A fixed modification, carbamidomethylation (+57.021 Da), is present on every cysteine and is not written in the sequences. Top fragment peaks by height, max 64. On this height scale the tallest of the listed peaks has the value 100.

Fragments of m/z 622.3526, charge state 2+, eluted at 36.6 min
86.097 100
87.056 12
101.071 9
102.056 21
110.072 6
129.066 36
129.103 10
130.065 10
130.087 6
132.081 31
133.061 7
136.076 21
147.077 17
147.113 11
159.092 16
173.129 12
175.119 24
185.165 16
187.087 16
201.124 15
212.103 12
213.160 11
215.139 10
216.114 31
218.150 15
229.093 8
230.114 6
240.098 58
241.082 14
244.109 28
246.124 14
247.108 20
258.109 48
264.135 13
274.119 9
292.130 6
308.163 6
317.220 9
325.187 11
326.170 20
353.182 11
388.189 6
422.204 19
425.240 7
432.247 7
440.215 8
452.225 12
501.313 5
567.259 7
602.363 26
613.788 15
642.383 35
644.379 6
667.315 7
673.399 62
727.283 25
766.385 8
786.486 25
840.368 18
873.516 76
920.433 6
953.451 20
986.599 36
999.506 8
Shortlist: {"EQISLATQVVR": "firm"}
Mods: none
Formula: C53H94N16O18
Explained intensity: 46%
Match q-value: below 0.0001
Neutral mass: 1242.691 Da
Interpreted peaks: imm L/I at 86.097, y8 at 873.516, y6 at 673.399, b2-H2O at 240.098, b2 at 258.109, y9 at 986.599, y5 at 602.363, y7 at 786.486, y1 at 175.119, a1 at 102.056, int. IS at 201.124, b2-NH3 at 241.082, int. IS-CO at 173.129, b3-H2O at 353.182, imm Q at 101.071, b4-H2O at 440.215, a2 at 230.114, y4 at 501.313
Likely also present: GWNNEPLDVAK, charge 2, m/z 621.81; its peaks: y1 at 147.113, y2 at 218.150, b2 at 244.109, y3 at 317.220, y4 at 432.247, y6 at 642.383, y9 at 999.506

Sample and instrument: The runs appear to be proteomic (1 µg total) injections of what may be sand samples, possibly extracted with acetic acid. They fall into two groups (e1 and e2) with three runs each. The protein sample was treated with trypsin for digestion. Fragmentation technique: HCD.